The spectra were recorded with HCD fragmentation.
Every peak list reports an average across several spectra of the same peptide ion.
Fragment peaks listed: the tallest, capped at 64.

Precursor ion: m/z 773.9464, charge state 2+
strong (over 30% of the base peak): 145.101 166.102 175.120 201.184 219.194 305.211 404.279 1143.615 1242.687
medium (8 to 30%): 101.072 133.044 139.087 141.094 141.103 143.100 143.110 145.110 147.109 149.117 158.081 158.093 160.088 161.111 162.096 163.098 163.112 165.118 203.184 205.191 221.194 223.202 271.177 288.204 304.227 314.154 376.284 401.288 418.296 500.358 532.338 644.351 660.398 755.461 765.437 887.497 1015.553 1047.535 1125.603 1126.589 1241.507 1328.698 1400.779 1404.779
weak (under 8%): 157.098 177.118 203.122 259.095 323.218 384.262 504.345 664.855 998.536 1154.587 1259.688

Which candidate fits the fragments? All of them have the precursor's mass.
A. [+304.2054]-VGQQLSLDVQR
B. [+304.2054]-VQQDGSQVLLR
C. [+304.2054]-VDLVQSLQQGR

Selected: B, [+304.2054]-VQQDGSQVLLR.

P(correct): 99%
Fragment matches: 101.07 is imm(Q); 158.09 is y1-17; 175.12 is y1; 271.18 is y2-17; 288.20 is y2; 305.21 is intact tag; 376.28 is a1; 384.26 is y3-17; 401.29 is y3; 404.28 is b1; 500.36 is y4; 504.35 is a2; 532.34 is b2; 660.40 is b3; 765.44 is precursor-17^2; 887.50 is y8; 998.54 is y9-17; 1015.55 is y9; 1047.54 is b7; 1125.60 is y10-18; 1126.59 is y10-17; 1143.62 is y10; 1259.69 is b9